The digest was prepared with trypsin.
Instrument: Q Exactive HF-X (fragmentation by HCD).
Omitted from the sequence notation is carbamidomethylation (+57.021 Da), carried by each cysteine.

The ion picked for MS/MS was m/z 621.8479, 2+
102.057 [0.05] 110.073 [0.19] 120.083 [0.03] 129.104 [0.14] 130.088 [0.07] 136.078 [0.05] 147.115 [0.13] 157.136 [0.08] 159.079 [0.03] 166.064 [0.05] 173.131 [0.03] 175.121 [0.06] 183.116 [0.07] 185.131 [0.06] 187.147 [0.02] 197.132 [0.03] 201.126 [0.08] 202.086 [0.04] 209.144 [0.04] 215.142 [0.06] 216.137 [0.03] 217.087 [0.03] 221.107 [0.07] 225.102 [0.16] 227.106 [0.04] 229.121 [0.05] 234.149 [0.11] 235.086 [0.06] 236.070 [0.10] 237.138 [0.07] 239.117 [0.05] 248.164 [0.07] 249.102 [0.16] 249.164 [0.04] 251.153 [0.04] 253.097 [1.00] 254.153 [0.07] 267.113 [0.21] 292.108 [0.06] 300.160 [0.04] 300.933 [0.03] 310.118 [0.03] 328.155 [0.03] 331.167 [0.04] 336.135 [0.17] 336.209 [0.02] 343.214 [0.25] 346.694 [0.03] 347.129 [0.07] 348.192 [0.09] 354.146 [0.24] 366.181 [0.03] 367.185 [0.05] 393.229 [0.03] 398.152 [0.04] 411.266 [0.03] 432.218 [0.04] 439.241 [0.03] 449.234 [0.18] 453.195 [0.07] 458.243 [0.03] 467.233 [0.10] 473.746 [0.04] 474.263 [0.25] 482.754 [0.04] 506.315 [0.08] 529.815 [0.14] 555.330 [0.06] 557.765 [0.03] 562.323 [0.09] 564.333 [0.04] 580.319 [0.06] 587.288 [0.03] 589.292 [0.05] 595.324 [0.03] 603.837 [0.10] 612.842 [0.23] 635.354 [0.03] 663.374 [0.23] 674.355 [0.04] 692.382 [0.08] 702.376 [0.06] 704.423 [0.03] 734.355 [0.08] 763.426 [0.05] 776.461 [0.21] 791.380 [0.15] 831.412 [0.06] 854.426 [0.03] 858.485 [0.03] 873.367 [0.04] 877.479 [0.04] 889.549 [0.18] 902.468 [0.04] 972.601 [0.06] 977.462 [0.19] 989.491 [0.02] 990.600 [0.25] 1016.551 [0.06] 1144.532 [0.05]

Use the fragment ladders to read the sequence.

Since the precursor at m/z 621.8479 has charge 2+, its neutral mass is 1241.681 Da.

y series read C-terminus first; origin at water plus a proton (19.018):
y1 147.115: +128.097 = K
y2 234.149: +87.034 = S
y3 348.192: +114.043 = N
y5 562.323: +214.131 = a mass that would fit L/I + T
y6 663.374: +101.051 = T
y7 776.461: +113.087 = L/I
y8 889.549: +113.088 = L/I
y9 990.600: +101.051 = T
From the end of the y ladder to the whole peptide (MH+): 252.09 = a mass that would fit D + H

With a proton (1.007) as the starting point, the b ladder from the N-terminus reads:
b2 253.097: +252.090 = a mass that would fit D + H
b3 354.146: +101.049 = T
b4 467.233: +113.087 = L/I
b5 580.319: +113.086 = L/I

Result: [gap 252.090]TLLT[gap 214.131]NSK, incomplete where a mass is shown. Read L as L or I.

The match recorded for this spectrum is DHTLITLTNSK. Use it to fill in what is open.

The gap of 252.090 is DH, calculated 252.086.
The gap of 214.131 is LT, calculated 214.132.
Calculated mass 1241.662 Da; observed 1241.681 Da.

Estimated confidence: very strong
Fragment ions: Imm-H (110.073), y1-18 (129.104), y1-17 (130.088), y1 (147.115), internal TL-28 (187.147), internal TL-18 (197.132), internal NS (202.086), internal TL (215.142), y2-18 (216.137), internal HT-18 (221.107), a2 (225.102), y2 (234.149), b2-18 (235.086), internal HT (239.117), b2 (253.097), y3-17 (331.167), b3-18 (336.135), y3 (348.192), b3 (354.146), y4-17 (432.218), b4 (467.233), y10-18^2 (555.330), y5 (562.323), y10^2 (564.333), b5 (580.319), precursor-18^2 (612.842), y6 (663.374), y7 (776.461), b8-18 (877.479), y8 (889.549), y9 (990.600)
Further peaks fit a co-eluting peptide: HVVGLEGANSAEIDPETK [z=3] - b2 (237.138), y2 (248.164), b3 (336.209), b4 (393.229), y4 (474.263), b5 (506.315), y5 (589.292), b7 (692.382), y6 (702.376), b8 (763.426), y9 (989.491)